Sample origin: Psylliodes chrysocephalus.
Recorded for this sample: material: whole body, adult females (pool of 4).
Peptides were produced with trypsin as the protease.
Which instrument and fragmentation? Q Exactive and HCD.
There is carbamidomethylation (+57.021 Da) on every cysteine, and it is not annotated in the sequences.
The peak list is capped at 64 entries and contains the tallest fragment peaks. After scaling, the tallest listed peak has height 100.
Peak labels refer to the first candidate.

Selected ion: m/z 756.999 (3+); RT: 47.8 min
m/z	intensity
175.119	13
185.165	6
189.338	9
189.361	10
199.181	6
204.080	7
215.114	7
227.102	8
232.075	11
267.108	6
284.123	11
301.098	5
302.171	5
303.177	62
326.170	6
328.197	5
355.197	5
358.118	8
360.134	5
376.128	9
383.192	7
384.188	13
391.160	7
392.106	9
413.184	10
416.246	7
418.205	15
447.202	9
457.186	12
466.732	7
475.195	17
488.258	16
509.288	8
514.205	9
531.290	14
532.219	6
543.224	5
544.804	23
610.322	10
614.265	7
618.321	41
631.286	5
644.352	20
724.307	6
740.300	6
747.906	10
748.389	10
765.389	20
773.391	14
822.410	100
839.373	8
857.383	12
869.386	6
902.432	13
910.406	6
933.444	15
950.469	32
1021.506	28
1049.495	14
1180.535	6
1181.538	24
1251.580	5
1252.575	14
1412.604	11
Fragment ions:
175.119 y1 +R
303.177 y2 +Q
418.205 y3 +D
531.290 y4 +L
618.321 y5 +S
765.389 y6 +F
822.410 y7 +G
950.469 y8 +Q
1021.506 y9 +A
1181.538 y10 +C
1252.575 y11 +A
1412.604 y12 +C
869.386 y15++ +PEV
376.128 b4
475.195 b5 +V
532.219 b6 +G
857.383 b9 +PEV
933.444 y8-NH3
466.732 y8-H2O++
358.118 b4-H2O
457.186 b5-H2O
514.205 b6-H2O
740.300 b8-H2O
839.373 b9-H2O
447.202 a5
204.080 internal-CA-CO
227.102 internal-PE
232.075 internal-CA
284.123 internal-GPE
326.170 internal-PEV
360.134 internal-CAQ
383.192 internal-VGPE
392.106 internal-CAC
Plausible peptides:
* GGTCVGPEVCACAQGFSLDQR | confident
Molecular formula: C91H145N29O33S3
Calculated monoisotopic mass: 2267.9722 Da
Matched intensity: 67%
Backbone bonds with an ion: 15 of 20
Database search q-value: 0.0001
Protein's organism: Psylliodes chrysocephalus
Observed mass: 2267.975 Da
Stretches of unproven order: G1-C4, P7-V9